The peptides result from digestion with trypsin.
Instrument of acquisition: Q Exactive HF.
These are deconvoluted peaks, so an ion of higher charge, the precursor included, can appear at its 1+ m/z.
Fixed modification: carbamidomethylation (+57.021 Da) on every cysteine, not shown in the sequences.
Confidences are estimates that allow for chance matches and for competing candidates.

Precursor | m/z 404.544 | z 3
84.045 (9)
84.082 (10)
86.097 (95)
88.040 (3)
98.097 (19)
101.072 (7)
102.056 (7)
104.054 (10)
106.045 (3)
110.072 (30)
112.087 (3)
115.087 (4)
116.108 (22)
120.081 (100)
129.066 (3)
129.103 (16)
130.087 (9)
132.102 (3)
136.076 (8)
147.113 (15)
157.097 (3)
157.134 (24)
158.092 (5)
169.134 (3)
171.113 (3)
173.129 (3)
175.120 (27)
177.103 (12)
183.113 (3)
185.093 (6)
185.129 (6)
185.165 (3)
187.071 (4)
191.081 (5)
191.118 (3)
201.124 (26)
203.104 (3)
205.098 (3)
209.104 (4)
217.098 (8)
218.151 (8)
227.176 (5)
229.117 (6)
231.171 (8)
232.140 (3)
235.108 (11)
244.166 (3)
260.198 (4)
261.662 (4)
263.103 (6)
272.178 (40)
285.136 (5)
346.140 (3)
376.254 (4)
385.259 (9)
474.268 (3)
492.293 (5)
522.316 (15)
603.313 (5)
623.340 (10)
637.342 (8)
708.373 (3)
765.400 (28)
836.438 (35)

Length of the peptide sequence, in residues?
Residues: 11.

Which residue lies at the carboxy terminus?
The residue is arginine (R).

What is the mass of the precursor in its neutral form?
First m/z − 1.00728, then × 3: 1210.610 Da.

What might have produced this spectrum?
FDIAGADHIPR (prob. 0.99)

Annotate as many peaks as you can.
[(86.097, "imm L/I"), (88.040, "imm D"), (101.072, "int(AG-CO)"), (110.072, "imm H"), (112.087, "imm R-NH3"), (120.081, "imm F"), (129.066, "int(AG)"), (157.134, "int(IA-CO)"), (158.092, "y1-NH3"), (175.120, "y1"), (185.129, "int(IA)"), (187.071, "int(AD)"), (201.124, "int(DI-CO)"), (229.117, "int(DI)"), (235.108, "a2"), (261.662, "y4++"), (263.103, "b2"), (385.259, "y3"), (522.316, "y4"), (637.342, "y5"), (765.400, "y7"), (836.438, "y8")]

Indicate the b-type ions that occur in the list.
b2.

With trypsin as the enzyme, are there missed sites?
Missed cleavages: none.

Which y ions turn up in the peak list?
y1, y3, y4, y5, y7 and y8.